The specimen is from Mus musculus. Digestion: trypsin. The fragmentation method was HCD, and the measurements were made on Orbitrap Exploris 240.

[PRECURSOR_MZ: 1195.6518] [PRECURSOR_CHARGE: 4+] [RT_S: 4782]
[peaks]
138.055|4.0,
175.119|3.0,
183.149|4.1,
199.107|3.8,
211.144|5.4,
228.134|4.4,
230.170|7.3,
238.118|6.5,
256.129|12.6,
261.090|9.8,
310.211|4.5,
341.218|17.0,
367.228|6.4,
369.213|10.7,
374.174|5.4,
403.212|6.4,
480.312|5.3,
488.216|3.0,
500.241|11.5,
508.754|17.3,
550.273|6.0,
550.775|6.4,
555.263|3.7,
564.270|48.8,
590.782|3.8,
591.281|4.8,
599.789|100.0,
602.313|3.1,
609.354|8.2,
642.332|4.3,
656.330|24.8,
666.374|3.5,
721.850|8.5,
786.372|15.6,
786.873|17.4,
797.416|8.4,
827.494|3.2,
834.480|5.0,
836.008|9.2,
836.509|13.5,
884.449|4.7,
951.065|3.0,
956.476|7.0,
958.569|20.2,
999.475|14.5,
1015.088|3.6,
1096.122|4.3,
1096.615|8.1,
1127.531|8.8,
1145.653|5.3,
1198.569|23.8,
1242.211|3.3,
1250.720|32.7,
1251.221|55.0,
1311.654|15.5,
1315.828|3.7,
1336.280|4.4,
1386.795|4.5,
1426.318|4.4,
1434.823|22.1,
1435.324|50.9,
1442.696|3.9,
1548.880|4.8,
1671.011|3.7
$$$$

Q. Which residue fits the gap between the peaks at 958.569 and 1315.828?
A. The spacing comes out at 357.259. That corresponds to lysine (K) with a TMT 6/10/11-plex tag, residue mass 357.258.

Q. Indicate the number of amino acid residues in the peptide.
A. A total of 36 residues.

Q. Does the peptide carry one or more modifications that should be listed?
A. Yes, namely a TMT 6/10/11-plex tag on the N-terminus, a TMT 6/10/11-plex tag on K30 and a TMT 6/10/11-plex tag on K33.

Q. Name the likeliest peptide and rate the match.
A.
1. (tmt)-HLEGMSDQAIMELNLPTGIPIVYELDQNLK(tmt)PTK(tmt)PMR: high, 99%

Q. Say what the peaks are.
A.
m/z 175.12: y_1
m/z 403.21: y_3
m/z 958.57: y_6
m/z 1315.83: y_7
m/z 1671.01: y_10
m/z 836.01: y_10++
m/z 1096.12: y_14++
m/z 1145.65: y_15++
m/z 1250.72: y_17++
m/z 1434.82: y_21++
m/z 367.23: b_1
m/z 480.31: b_2
m/z 609.35: b_3
m/z 666.37: b_4
m/z 797.42: b_5
m/z 884.45: b_6
m/z 999.48: b_7
m/z 500.24: b_7++
m/z 1127.53: b_8
m/z 564.27: b_8++
m/z 1198.57: b_9
m/z 599.79: b_9++
m/z 1311.65: b_10
m/z 656.33: b_10++
m/z 1442.70: b_11
m/z 721.85: b_11++
m/z 786.37: b_12++
m/z 956.48: b_15++
m/z 827.49: y_10-NH3++
m/z 1242.21: y_17-NH3++
m/z 1426.32: y_21-NH3++
m/z 555.26: b_8-H2O++
m/z 590.78: b_9-H2O++
m/z 591.28: b_9-NH3++
m/z 183.15: internal-LP-CO
m/z 199.11: internal-PT
m/z 211.14: internal-LP
m/z 228.13: internal-LN
m/z 238.12: internal-PTG-H2O
m/z 256.13: internal-PTG
m/z 261.09: internal-ME
m/z 310.21: internal-PIV
m/z 341.22: internal-LNL
m/z 369.21: internal-LPTG
m/z 374.17: internal-IME
m/z 488.22: internal-MELN
m/z 602.31: internal-PIVYE
m/z 230.17: tag ion
m/z 786.87: b_12++ iso1
m/z 836.51: y_10++ iso1
m/z 1096.62: y_14++ iso1
m/z 1251.22: y_17++ iso1
m/z 1435.32: y_21++ iso1